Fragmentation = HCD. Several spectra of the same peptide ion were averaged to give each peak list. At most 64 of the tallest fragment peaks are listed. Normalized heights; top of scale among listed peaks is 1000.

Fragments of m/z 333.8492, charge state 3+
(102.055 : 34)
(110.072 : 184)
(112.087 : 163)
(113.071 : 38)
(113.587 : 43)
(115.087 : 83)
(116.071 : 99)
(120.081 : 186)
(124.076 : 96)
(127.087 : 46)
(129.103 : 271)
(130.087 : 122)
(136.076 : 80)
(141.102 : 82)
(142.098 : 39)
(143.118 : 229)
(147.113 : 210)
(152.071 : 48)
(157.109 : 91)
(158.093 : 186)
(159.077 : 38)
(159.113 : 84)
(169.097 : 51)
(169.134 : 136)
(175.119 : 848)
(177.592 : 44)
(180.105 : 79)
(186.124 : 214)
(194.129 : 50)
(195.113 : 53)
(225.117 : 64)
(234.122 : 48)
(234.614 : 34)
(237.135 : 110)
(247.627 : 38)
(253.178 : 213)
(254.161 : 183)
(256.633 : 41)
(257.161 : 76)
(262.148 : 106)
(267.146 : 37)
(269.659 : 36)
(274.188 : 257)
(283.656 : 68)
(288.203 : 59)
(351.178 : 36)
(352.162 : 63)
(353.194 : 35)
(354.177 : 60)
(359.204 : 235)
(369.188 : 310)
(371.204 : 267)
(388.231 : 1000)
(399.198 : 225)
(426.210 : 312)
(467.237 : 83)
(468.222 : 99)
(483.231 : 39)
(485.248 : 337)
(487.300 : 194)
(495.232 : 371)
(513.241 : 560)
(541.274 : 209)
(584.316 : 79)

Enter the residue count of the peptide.
Residue count: 9.

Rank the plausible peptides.
  RPDGSVNVR, 0.99

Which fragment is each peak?
175.12 -> y1 +R | 274.19 -> y2 +V | 388.23 -> y3 +N | 487.30 -> y4 +V | 254.16 -> b2 +RP | 369.19 -> b3 +D | 426.21 -> b4 +G | 513.24 -> b5 +S | 157.11 -> y1-H2O | 158.09 -> y1-NH3 | 257.16 -> y2-NH3 | 371.20 -> y3-NH3 | 237.14 -> b2-NH3 | 351.18 -> b3-H2O | 352.16 -> b3-NH3 | 495.23 -> b5-H2O | 485.25 -> a5 | 112.09 -> immonium R-NH3

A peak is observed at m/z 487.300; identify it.
The signal at m/z 487.300 is annotated y4: the last 4 residues (VNVR), charge 1+.